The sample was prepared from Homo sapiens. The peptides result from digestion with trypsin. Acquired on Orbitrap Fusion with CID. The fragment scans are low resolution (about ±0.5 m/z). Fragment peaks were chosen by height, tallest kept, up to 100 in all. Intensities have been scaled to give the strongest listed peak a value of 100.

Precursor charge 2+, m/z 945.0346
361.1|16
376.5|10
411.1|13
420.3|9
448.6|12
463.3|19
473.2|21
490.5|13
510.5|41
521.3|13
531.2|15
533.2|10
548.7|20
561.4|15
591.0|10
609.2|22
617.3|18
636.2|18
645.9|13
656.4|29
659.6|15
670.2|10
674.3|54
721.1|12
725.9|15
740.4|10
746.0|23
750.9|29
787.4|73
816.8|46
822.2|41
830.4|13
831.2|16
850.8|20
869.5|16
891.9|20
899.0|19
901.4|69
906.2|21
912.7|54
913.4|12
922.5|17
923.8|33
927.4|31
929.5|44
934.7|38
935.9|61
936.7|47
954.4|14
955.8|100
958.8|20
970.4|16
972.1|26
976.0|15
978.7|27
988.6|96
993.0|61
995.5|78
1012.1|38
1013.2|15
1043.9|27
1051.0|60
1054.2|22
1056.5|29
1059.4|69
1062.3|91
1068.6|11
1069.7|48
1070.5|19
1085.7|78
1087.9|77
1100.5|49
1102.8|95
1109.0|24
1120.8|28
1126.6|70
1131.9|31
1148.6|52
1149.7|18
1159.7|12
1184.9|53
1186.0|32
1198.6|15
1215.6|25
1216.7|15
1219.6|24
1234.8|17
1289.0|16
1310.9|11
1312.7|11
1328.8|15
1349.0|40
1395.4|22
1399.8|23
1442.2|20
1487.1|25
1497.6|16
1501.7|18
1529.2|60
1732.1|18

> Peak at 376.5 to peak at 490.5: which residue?
Here the gap is 114.0, a match for asparagine (N) with its residue mass of 114.0.

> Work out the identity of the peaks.
376.5 [y1+], 490.5 [y2+], 740.4 [y4+], 988.6 [y6+], 1102.8 [y7+], 1215.6 [y8+], 1328.8 [y9+], 361.1 [b1+], 561.4 [b3+], 674.3 [b4+], 787.4 [b5+], 901.4 [b6+], 1312.7 [b9+], 1399.8 [b10+], 473.2 [y2-NH3+], 869.5 [y5-H2O+], 656.4 [b4-H2O+], 420.3 [a2+], 533.2 [a3+], 935.9 [parent-H2O++], 1216.7 [y8+ isotope]

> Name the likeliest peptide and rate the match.
[+229.1629]-MSLIINTFYSNK[+229.1629]
Estimated confidence: 0.99
Other possibilities: none close

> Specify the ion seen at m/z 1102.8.
The annotation at m/z 1102.8 is y7+, which stands for the last 7 residues (NTFYSNK), charge 1+.

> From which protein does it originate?
Heat shock protein HSP 90-alpha A2 (HSP90AA2P, Q14568), residues 30 to 41; the same sequence is also encoded elsewhere (other genes: 4).